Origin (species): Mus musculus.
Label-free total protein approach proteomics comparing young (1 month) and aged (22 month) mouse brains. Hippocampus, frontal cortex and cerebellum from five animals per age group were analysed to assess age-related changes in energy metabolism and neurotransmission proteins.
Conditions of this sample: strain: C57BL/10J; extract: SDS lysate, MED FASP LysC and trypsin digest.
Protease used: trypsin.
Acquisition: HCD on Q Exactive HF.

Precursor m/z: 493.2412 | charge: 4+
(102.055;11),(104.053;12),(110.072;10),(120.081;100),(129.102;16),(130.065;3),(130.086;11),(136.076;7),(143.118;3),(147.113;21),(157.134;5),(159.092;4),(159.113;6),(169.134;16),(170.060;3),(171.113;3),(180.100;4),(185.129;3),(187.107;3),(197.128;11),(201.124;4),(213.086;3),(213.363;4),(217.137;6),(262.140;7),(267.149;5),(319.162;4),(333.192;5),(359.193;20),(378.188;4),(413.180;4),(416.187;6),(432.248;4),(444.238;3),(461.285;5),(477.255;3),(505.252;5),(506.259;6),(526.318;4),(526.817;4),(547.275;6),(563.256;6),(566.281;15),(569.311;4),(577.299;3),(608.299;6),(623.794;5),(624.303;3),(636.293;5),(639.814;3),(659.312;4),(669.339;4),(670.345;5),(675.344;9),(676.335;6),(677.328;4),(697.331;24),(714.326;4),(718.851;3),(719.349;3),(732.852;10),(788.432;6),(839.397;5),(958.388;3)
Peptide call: FGSRDPVRTN(deam)FDAFPDK, 95%
Modified residues: deamidation on N10
Calculated mass: 1968.9330 Da
Explained intensity: 58%
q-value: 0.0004
Protein match: Glycogen phosphorylase, muscle form (Pygm, Q9WUB3)
Residues: 317-333
Neutral mass: 1968.936 Da
Assignments: 120.081 is F immonium; 129.102 is y1-18; 130.086 is y1-17; 147.113 is y1; 169.134 is internal-PV-28; 180.100 is y3(2+); 197.128 is internal-PV; 213.086 is internal-DP; 262.140 is y2; 359.193 is y3; 416.187 is internal-GSRD; 506.259 is y4; 563.256 is b5; 566.281 is b10(2+); 577.299 is y5; 608.299 is y16(3+); 639.814 is b11(2+); 697.331 is b12(2+); 732.852 is b13(2+); 839.397 is y7